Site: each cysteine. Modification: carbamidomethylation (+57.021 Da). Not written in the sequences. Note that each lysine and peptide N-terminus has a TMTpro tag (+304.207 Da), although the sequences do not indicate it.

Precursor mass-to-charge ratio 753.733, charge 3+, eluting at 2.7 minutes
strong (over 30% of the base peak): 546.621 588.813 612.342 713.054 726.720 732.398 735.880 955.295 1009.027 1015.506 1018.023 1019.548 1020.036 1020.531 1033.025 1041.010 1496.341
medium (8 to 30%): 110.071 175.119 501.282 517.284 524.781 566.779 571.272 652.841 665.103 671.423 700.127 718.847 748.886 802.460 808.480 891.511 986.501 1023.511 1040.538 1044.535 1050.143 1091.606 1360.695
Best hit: RSELEEQQM[+15.9949]HLNVGLR - 90%
Intensity explained: 25%
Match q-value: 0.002
Observed mass: 2258.177 Da
Matched peaks:
175.119  y1
671.423  y6
808.480  y7
524.781  b6(2+)
588.813  b7(2+)
652.841  b8(2+)
986.501  b14(2+)
891.511  y8-64
732.398  prec-64(3+)
110.071  imm. H

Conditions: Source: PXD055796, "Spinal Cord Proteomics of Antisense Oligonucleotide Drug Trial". Species of origin: Homo sapiens. Sample details: run type: fraction series; material: spinal cord tissue; extract: high-pH reversed-phase peptide fraction; fraction: 56. The proteins were cleaved with trypsin. Instrument: Orbitrap Astral (fragmentation by HCD).